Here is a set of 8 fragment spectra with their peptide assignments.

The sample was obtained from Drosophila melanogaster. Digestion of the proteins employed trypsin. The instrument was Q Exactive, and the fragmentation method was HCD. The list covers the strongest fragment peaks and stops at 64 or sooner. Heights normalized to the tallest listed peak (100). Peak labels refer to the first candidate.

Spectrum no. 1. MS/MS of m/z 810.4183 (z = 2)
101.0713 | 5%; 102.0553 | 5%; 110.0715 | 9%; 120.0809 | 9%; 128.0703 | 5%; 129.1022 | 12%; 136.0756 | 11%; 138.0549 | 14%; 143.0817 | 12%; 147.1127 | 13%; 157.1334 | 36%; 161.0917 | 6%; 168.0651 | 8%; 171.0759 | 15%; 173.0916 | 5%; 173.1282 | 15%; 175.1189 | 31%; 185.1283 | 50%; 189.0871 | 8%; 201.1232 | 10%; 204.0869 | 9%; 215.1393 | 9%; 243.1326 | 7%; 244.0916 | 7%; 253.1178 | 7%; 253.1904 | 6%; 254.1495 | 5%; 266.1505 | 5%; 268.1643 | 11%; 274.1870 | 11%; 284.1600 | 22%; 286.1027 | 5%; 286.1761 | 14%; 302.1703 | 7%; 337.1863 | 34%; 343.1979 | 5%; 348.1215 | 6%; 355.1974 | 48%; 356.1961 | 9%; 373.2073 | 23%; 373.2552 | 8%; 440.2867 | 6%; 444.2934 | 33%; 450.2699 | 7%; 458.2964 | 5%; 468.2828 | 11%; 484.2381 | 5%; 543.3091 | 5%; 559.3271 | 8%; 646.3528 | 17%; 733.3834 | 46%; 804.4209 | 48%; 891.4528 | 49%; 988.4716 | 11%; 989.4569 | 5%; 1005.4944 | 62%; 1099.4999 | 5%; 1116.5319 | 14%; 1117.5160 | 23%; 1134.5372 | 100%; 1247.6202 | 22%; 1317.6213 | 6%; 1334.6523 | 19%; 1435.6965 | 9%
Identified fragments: E immonium at 102.0553; a2 at 157.1334; int. TS-CO at 161.0917; int. TS-H2O at 171.0759; int. SI-CO at 173.1282; y1 at 175.1189; b2 at 185.1283; int. TS at 189.0871; int. SI at 201.1232; int. LT at 215.1393; int. IE at 243.1326; int. EN at 244.0916; b3-H2O at 268.1643; y2 at 274.1870; int. LTS-H2O at 284.1600; b3 at 286.1761; int. LTS at 302.1703; b4-H2O at 355.1974; b4 at 373.2073; y3 at 373.2552; y4 at 444.2934; b5-H2O at 468.2828; y6 at 646.3528; y7 at 733.3834; y8 at 804.4209; y9 at 891.4528; y10-NH3 at 988.4716; y10 at 1005.4944; y11-H2O at 1116.5319; y11-NH3 at 1117.5160; y11 at 1134.5372; y12 at 1247.6202; y13-NH3 at 1317.6213; y13 at 1334.6523; y14 at 1435.6965
Peptide: ALTSIENSASSDAVVR
Posterior probability: 99%
Modifications: none | Mass error: +3.6 ppm | Measured neutral mass: 1618.822 Da

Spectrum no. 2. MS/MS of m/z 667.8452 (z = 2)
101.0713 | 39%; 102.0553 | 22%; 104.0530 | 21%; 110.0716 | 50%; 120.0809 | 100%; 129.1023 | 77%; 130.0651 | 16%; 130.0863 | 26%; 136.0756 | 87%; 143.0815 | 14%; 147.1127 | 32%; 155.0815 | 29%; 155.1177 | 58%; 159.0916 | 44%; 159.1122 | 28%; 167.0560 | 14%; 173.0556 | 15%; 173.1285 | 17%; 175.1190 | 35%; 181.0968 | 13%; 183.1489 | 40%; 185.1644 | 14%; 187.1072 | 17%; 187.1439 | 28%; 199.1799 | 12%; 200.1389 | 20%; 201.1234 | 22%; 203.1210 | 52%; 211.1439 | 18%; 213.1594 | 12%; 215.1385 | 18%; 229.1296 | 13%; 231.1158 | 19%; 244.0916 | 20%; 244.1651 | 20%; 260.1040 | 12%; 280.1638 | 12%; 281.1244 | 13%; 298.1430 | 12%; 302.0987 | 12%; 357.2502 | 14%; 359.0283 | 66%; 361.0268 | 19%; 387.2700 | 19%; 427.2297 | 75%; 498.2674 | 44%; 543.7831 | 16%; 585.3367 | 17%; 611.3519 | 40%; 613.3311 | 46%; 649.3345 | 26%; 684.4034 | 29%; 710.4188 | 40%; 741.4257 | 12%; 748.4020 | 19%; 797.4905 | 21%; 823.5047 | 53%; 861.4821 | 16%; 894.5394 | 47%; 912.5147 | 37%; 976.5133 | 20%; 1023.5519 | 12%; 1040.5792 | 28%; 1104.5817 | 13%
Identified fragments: Q immonium at 101.0713; M immonium at 104.0530; y1 at 175.1190; a2 at 203.1210; b2 at 231.1158; y3 at 387.2700; y9-H2O^2 at 543.7831; y5-CH4SO at 585.3367; y5 at 649.3345; y6-CH4SO at 684.4034; y6 at 748.4020; y7-CH4SO at 797.4905; y7 at 861.4821; y8-CH4SO at 912.5147; y8 at 976.5133; y9-CH4SO at 1040.5792; y9 at 1104.5817
Peptide: VMQDLVM[Oxidation]DVLR
Posterior probability: 90%
Modifications: oxidation on M7 | Mass error: +1.8 ppm | Protein's organism: Drosophila melanogaster | Measured neutral mass: 1333.676 Da

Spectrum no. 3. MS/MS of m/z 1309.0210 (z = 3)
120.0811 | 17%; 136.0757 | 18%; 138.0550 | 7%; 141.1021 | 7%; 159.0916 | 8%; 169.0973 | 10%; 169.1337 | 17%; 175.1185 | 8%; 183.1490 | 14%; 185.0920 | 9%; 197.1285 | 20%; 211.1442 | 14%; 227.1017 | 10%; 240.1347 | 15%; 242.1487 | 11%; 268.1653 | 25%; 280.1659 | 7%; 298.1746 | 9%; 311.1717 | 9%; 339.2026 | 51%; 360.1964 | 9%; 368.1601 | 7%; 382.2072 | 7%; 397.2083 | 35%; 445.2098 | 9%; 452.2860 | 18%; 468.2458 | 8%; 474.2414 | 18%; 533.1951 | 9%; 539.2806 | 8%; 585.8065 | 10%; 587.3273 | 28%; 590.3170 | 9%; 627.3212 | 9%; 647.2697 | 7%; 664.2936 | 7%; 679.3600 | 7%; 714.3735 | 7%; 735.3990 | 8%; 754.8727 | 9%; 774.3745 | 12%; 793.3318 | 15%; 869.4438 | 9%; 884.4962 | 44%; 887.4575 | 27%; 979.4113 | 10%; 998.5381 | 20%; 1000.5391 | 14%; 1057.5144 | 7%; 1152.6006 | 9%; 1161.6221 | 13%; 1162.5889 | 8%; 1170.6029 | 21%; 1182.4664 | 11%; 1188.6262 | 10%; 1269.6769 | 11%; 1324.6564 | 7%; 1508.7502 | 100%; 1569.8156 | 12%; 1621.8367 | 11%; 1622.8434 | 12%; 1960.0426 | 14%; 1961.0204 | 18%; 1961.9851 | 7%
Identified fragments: Y immonium at 136.0757; int. PA-CO at 141.1021; int. PA at 169.0973; int. PV-CO at 169.1337; y1 at 175.1185; a2 at 183.1490; int. PS at 185.0920; int. PV at 197.1285; b2 at 211.1442; int. EP at 227.1017; int. PAA at 240.1347; int. IQ at 242.1487; int. APV at 268.1653; b3-H2O at 280.1659; b3 at 298.1746; int. PAAA at 311.1717; int. PIQ at 339.2026; y3 at 360.1964; int. PAAAA at 382.2072; int. PVAE at 397.2083; int. PSLM[Oxidation] at 445.2098; int. PIQL at 452.2860; int. EPIQ at 468.2458; y4 at 474.2414; y5 at 587.3273; b6-H2O at 627.3212; y13^2 at 754.8727; b8-H2O at 869.4438; y8 at 884.4962; b8 at 887.4575; y9 at 998.5381; b9 at 1000.5391; y10 at 1161.6221; b11-H2O at 1170.6029; b11 at 1188.6262; y11 at 1324.6564; y13 at 1508.7502; b16 at 1569.8156; y14 at 1621.8367; y14 13C at 1622.8434; y17 at 1960.0426
Peptide: IPSLM[Oxidation]SLELSTPAAAAPVAEPIQLPSYYNPSIINANR
Posterior probability: 90%
Modifications: oxidation on M5 | Mass error: +1.8 ppm | Measured neutral mass: 3924.041 Da

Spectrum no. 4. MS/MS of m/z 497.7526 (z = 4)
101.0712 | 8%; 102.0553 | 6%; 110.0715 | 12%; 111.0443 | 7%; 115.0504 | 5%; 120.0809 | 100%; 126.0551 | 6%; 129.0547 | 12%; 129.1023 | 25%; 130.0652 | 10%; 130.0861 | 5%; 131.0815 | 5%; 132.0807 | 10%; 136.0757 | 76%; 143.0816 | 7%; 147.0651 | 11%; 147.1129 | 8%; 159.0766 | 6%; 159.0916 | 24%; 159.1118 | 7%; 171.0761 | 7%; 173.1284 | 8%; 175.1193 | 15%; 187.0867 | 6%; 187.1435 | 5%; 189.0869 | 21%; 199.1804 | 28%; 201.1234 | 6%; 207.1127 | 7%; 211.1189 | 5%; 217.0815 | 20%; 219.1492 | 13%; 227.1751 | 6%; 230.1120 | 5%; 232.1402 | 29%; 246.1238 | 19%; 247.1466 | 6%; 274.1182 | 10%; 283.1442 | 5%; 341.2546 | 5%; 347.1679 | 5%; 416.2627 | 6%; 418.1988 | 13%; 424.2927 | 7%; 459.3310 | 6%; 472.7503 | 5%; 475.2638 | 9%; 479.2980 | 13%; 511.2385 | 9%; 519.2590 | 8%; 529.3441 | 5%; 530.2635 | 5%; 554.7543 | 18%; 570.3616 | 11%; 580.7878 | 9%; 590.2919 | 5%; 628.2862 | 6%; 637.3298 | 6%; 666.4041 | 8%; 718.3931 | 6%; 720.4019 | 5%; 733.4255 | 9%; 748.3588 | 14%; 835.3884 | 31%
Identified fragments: Q immonium at 101.0712; F immonium at 120.0809; int. GT-CO at 131.0815; Y immonium at 136.0757; int. GT at 159.0766; y4^3 at 159.0916; int. VT-CO at 173.1284; y1 at 175.1193; int. TD-CO at 189.0869; int. VT at 201.1234; int. TD at 217.0815; int. TQ at 230.1120; y2 at 232.1402; int. SW-CO at 246.1238; int. SW at 274.1182; b3 at 341.2546; y3 at 347.1679; y8^2 at 418.1988; b4-H2O at 424.2927; y4 at 475.2638; y9^2 at 511.2385; y10^2 at 554.7543; b5 at 570.3616; y5 at 590.2919; y11^2 at 628.2862; b6 at 733.4255; y7 at 748.3588; y8 at 835.3884
Peptide: KLVTQYFSWSGTDKDGR
Posterior probability: 99%
Modifications: none | Mass error: +0.7 ppm | Protein's organism: Drosophila melanogaster | Measured neutral mass: 1986.981 Da

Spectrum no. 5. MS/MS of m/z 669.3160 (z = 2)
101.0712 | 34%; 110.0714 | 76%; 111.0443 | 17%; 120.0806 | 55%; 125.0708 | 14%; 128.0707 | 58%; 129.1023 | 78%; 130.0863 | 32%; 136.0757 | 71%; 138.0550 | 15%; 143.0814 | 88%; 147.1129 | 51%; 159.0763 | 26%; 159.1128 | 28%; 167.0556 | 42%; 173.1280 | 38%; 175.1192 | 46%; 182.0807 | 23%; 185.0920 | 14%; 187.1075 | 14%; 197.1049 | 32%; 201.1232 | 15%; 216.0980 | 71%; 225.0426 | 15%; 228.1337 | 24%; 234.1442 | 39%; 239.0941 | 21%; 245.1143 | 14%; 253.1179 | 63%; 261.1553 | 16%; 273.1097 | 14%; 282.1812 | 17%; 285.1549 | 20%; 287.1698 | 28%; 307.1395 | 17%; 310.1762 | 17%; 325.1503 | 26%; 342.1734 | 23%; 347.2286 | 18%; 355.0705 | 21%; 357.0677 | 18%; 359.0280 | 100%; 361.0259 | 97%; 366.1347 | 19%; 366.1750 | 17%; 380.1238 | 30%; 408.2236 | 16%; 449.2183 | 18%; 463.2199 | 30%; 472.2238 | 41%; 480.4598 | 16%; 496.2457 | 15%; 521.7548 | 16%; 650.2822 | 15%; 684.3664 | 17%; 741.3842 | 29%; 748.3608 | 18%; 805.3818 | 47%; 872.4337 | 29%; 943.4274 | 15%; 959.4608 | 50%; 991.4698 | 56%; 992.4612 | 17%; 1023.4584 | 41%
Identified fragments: b2 at 159.0763; y1 at 175.1192; b3 at 216.0980; y6-NH3^2 at 366.1750; y6-CH4SO at 684.3664; y7-CH4SO at 741.3842; y6 at 748.3608; y7 at 805.3818; y8-CH4SO at 872.4337; y9-CH4SO at 959.4608; y9 at 1023.4584
Peptide: TGGVSMGPSLM[Oxidation]ER
Posterior probability: 90%
Modifications: oxidation on M11 | Mass error: +4.4 ppm | Protein's organism: Drosophila melanogaster | Measured neutral mass: 1336.617 Da

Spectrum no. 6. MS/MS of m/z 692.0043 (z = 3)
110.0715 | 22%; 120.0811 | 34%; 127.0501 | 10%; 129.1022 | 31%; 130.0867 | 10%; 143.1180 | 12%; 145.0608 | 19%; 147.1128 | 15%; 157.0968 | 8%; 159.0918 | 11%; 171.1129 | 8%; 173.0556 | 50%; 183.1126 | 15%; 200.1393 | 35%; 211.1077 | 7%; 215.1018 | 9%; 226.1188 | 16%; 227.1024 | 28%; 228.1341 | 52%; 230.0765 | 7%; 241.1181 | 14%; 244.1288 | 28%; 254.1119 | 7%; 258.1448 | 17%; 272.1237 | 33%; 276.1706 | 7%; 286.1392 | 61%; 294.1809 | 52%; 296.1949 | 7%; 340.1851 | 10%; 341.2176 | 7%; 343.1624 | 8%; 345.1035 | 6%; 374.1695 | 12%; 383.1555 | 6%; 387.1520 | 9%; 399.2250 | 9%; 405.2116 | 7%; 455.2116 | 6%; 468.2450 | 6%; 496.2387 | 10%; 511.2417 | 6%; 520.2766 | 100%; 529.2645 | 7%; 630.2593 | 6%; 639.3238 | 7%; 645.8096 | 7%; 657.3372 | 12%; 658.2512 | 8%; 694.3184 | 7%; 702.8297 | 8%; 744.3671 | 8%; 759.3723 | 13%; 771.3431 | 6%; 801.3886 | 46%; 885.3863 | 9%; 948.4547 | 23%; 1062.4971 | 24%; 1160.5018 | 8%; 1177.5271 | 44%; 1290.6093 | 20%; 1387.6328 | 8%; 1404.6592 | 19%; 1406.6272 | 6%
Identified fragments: H immonium at 110.0715; F immonium at 120.0811; y1-H2O at 129.1022; y1-NH3 at 130.0867; int. GL-CO at 143.1180; a2 at 145.0608; y1 at 147.1128; int. GV at 157.0968; int. GL at 171.1129; b2 at 173.0556; int. LN-CO at 200.1393; int. VD at 215.1018; int. PE at 227.1024; int. LN at 228.1341; int. DN at 230.0765; a3 at 244.1288; b3-H2O at 254.1119; b3 at 272.1237; y2-H2O at 276.1706; int. DGL at 286.1392; y2 at 294.1809; int. LLN at 341.2176; int. NLD at 343.1624; int. PEF at 374.1695; b4 at 387.1520; int. DGLL at 399.2250; y3-H2O at 405.2116; y4 at 520.2766; y5-H2O at 639.3238; y11^2 at 645.8096; y5 at 657.3372; y12-NH3^2 at 694.3184; y12^2 at 702.8297; y6 at 744.3671; y13^2 at 759.3723; y7 at 801.3886; y8 at 948.4547; y9 at 1062.4971; y10-NH3 at 1160.5018; y10 at 1177.5271; y11 at 1290.6093; y12-NH3 at 1387.6328; y12 at 1404.6592
Peptide: DGVDGLLNLDNFGSHPEFK
Posterior probability: 99%
Modifications: none | Mass error: +5.2 ppm | Protein's organism: Drosophila melanogaster | Measured neutral mass: 2072.991 Da

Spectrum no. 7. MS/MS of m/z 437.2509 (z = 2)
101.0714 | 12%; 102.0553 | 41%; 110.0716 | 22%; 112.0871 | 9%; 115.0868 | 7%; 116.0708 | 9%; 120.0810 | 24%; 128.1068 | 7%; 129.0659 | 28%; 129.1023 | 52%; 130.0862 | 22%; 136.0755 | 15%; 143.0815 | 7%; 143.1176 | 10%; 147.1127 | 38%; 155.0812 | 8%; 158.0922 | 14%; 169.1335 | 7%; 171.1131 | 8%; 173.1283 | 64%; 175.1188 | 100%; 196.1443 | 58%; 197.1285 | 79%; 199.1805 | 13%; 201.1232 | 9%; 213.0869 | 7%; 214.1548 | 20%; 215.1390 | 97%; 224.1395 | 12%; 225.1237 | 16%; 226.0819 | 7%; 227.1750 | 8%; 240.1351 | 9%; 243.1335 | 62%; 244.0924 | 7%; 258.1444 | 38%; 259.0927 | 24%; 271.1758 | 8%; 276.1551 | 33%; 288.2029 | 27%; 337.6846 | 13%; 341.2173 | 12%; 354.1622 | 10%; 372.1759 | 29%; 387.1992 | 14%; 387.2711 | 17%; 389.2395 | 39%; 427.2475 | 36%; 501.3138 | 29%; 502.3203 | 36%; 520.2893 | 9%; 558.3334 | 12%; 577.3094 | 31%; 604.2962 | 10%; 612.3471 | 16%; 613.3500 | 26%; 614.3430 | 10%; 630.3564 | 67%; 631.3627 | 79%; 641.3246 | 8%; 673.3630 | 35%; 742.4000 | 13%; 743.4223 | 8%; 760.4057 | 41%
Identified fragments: E immonium at 102.0553; y1-H2O at 129.1023; y1-NH3 at 130.0862; y1 at 147.1127; a2 at 215.1390; b2-H2O at 225.1237; b2 at 243.1335; y2-H2O at 258.1444; y2 at 276.1551; b3-H2O at 354.1622; b3 at 372.1759; y3 at 389.2395; y4 at 502.3203; y5-H2O at 613.3500; y5-NH3 at 614.3430; y5 at 631.3627; y6-H2O at 742.4000; y6 at 760.4057
Peptide: LEEIIEK
Posterior probability: 90%
Modifications: none | Mass error: +2.0 ppm | Measured neutral mass: 872.487 Da

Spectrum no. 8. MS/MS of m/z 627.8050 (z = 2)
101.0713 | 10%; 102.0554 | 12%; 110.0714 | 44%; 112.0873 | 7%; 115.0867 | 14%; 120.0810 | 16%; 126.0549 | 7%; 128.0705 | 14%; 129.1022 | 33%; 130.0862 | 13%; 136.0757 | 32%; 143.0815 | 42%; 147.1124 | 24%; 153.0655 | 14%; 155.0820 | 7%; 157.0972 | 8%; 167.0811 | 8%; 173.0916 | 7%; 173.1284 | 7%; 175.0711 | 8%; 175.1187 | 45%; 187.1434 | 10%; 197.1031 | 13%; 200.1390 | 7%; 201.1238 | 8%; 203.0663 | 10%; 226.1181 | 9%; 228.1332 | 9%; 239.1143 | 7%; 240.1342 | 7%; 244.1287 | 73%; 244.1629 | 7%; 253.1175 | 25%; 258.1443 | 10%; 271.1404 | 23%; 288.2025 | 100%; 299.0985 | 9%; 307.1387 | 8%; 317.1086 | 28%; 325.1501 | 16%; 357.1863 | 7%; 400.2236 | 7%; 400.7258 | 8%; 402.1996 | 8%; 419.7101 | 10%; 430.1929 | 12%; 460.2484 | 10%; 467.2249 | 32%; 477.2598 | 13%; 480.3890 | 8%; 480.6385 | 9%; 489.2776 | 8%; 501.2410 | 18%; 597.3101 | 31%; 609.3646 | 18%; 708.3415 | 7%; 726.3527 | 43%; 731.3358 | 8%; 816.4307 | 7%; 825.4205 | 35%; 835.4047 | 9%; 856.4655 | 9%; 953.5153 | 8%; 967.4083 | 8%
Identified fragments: E immonium at 102.0554; H immonium at 110.0714; R-NH3 immonium at 112.0873; a2 at 175.0711; y1 at 175.1187; b2 at 203.0663; y2 at 288.2025; b3-H2O at 299.0985; b3 at 317.1086; a4 at 402.1996; b4 at 430.1929; y4 at 460.2484; y5 at 597.3101; y6-H2O at 708.3415; y6 at 726.3527; y7 at 825.4205; b9 at 967.4083
Peptide: DSNLVEHGDIR
Posterior probability: 99%
Modifications: none | Mass error: -3.6 ppm | Measured neutral mass: 1253.595 Da